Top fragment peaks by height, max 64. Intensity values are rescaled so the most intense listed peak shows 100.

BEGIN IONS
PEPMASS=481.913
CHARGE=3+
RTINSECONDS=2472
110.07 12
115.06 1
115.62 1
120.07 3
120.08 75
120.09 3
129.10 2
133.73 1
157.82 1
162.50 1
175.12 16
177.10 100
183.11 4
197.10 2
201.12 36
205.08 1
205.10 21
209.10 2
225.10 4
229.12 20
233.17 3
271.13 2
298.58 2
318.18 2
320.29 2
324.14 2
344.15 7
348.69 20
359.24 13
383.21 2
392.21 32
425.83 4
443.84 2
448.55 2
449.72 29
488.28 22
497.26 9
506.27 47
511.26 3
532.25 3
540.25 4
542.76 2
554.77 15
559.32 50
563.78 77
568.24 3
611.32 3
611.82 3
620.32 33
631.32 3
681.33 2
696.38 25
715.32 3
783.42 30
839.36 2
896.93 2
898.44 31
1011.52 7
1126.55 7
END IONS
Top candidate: GFIDLDSHAEALR
Probability: 99%
Not ruled out: none in contention
Mods: none
Formula: C63H98N18O21
Cleavages seen: 10 of 12
Measured neutral mass: 1442.717 Da
Order not fixed by the main ion series: G1-F2, A11-L12
Peak identities: 110.07 -> imm(H) | 120.08 -> imm(F) | 175.12 -> y1 | 177.10 -> a2 | 197.10 -> int. SH-CO | 201.12 -> int. ID-CO | 205.10 -> b2 | 209.10 -> int. HA | 225.10 -> int. SH | 229.12 -> int. ID | 318.18 -> b3 | 344.15 -> int. DLD | 348.69 -> y6(2+) | 359.24 -> y3 | 383.21 -> y7-H2O(2+) | 392.21 -> y7(2+) | 449.72 -> y8(2+) | 488.28 -> y4 | 497.26 -> y9-H2O(2+) | 506.27 -> y9(2+) | 554.77 -> y10-H2O(2+) | 559.32 -> y5 | 563.78 -> y10(2+) | 611.32 -> y11-H2O(2+) | 611.82 -> y11-H2O(2+) iso1 | 620.32 -> y11(2+) | 696.38 -> y6 | 783.42 -> y7 | 898.44 -> y8 | 1011.52 -> y9 | 1126.55 -> y10

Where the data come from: Taxonomy: Homo sapiens. Fragmentation = HCD.